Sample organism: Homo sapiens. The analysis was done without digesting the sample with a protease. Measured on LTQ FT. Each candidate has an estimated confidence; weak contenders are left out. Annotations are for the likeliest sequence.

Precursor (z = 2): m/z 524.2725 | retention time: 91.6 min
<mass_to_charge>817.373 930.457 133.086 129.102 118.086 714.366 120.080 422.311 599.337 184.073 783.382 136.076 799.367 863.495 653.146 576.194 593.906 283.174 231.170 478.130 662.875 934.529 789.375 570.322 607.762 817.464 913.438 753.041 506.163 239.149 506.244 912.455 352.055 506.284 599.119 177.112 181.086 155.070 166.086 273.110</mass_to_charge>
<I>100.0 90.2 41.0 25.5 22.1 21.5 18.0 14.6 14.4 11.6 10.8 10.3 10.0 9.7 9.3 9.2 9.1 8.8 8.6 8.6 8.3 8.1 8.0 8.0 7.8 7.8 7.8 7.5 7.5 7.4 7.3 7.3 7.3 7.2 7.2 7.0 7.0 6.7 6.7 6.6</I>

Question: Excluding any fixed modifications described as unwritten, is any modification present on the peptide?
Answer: No, there is none to report.

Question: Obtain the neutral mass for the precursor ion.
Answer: Mass (neutral) 1046.530 Da, computed as (m/z − 1.00728) × 2.

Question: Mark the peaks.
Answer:
mz,ion
118.086,y(1)
231.170,y(2)
599.337,b(5)
714.366,b(6)
789.375,a(7)
799.367,b(7)-H2O
817.373,b(7)
912.455,b(8)-H2O
913.438,b(8)-NH3
930.457,b(8)

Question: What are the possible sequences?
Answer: {"KLDELDCLV": 0.99}